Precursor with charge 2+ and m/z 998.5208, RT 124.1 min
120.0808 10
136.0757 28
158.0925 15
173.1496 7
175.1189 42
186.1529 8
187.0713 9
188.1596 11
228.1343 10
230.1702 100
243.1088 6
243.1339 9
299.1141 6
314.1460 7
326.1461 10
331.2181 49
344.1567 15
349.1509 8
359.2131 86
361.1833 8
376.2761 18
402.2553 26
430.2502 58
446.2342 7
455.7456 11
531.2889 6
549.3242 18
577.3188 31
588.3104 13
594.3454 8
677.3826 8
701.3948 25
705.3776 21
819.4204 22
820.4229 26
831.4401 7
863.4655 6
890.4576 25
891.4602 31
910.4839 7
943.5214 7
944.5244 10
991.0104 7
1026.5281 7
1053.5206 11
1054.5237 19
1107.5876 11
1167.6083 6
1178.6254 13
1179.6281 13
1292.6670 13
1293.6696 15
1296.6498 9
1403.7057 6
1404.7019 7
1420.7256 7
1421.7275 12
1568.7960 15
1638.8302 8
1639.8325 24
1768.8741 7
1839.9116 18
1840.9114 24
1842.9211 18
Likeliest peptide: (tmt)-EAFQNAYLELGGLGER - 99%
Precursor error: +0.3 ppm
Bonds covered: 12 of 15
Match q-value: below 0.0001
From protein: Sodium/potassium-transporting ATPase subunit alpha-3 (Atp1a3, Q6PIC6)
Location: 526-541
Protein's organism: Mus musculus
Precursor neutral mass: 1995.027 Da
Explained peaks:
- immonium F, 120.0808
- immonium Y, 136.0757
- y1-NH3, 158.0925
- y1, 175.1189
- int. GE, 187.0713
- int. LGG, 228.1343
- intact tag, 230.1702
- int. QN, 243.1088
- int. LE, 243.1339
- int. QNA, 314.1460
- a1, 331.2181
- y3-NH3, 344.1567
- int. NAY, 349.1509
- b1, 359.2131
- y3, 361.1833
- a2, 402.2553
- b2, 430.2502
- y5, 531.2889
- a3, 549.3242
- b3, 577.3188
- y6, 588.3104
- a4, 677.3826
- y7, 701.3948
- b4, 705.3776
- b5, 819.4204
- b6, 890.4576
- y9, 943.5214
- b7, 1053.5206

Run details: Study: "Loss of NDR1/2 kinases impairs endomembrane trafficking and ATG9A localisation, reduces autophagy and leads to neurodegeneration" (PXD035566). Organism of origin: Mus musculus. Conditions of this sample: strain: C57BL/6J background; material: hippocampus; time: postnatal day 20; extract: total proteome (phospho-enrichment flow-through), high-pH reversed-phase fraction; tmt mix: 5 control and 5 Ndr1/2 double knockout hippocampi; fraction: high-pH fraction 4. Proteolytic enzyme: trypsin. Instrument: Orbitrap Eclipse; fragmentation: HCD.